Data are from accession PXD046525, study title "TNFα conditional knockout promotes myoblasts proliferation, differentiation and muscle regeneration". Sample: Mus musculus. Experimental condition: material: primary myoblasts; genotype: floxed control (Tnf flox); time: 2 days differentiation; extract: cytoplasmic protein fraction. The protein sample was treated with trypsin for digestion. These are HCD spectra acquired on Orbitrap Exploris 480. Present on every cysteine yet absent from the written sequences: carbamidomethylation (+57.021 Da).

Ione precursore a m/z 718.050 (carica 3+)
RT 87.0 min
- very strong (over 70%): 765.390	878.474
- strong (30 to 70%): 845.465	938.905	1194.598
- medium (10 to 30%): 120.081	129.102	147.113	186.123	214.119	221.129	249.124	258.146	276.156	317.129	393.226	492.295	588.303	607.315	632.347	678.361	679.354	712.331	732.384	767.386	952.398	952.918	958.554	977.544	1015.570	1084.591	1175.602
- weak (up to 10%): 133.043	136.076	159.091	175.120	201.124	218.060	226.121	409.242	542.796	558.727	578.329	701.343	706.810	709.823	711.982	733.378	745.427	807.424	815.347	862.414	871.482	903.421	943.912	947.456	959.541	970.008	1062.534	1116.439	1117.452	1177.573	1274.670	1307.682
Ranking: {"NVPHLGNIIGCVLSADVFAR": "99%"}
Modified residues: only the fixed ones | Formula: C95H154N28O27S | Share of listed intensity explained: 56% | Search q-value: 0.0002 | From protein: Methionine--tRNA ligase, cytoplasmic (Mars1, Q68FL6) | Residues: 279-298 | Species: Mus musculus | Specificity: one end was not made by the enzyme
Peak labels: {"120.081": "imm F", "133.043": "imm C(cam)", "175.120": "y1", "186.123": "a2", "201.124": "int(LS)", "214.119": "b2", "218.060": "int(GC)", "317.129": "int(GCV)", "393.226": "y3", "492.295": "y4", "588.303": "b11++", "678.361": "y6", "732.384": "b7", "765.390": "y7", "845.465": "b8", "878.474": "y8", "958.554": "b9", "959.541": "y9-H2O", "977.544": "y9", "1015.570": "b10", "1175.602": "b11", "1177.573": "y11-NH3", "1194.598": "y11", "1274.670": "b12", "1307.682": "y12"}